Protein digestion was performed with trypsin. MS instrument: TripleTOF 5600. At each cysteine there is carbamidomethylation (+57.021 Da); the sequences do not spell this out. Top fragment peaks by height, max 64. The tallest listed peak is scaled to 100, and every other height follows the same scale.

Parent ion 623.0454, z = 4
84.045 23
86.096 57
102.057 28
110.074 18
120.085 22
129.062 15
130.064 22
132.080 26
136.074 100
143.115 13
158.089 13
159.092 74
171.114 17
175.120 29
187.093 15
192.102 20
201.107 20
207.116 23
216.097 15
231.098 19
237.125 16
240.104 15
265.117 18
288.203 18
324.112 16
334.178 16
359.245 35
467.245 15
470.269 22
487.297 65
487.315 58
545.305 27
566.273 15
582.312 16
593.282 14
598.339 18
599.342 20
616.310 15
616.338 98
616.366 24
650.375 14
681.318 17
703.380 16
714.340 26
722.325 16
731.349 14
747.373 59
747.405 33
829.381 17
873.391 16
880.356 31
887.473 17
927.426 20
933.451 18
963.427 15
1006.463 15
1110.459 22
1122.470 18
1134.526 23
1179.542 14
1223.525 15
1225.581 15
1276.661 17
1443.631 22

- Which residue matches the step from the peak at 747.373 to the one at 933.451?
  Measured gap 186.078 versus residue mass 186.079: a match to tryptophan (W).

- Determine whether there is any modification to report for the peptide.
  Negative.

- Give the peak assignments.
  136.07 (imm(Y)), 616.34 (y5), 159.09 (imm(W)), 487.30 (y4), 747.37 (y6), 86.10 (imm(L/I)), 359.25 (y3), 175.12 (y1), 84.05 (imm(E-H2O)), 1443.63 (b12), 470.27 (y4-NH3), 231.10 (int(TE)), 110.07 (imm(H)), 288.20 (y2), 933.45 (y7), 265.12 (int(YT)), 598.34 (y5-H2O), 171.11 (b2), 237.13 (int(YT-CO)), 334.18 (b3), 158.09 (y1-NH3)

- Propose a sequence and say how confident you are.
  1. VAYTEADYYHTELWMEQALR	99%

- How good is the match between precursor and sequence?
  Taking 623.0415 as the calculated m/z, the error equals +6.3 ppm.

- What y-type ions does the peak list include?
  y1, y2, y3, y4, y5, y6 and y7.

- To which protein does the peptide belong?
  Prolyl 4-hydroxylase subunit alpha-1 (P4HA1, P13674), residues 173 to 192.

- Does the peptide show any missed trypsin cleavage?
  Zero.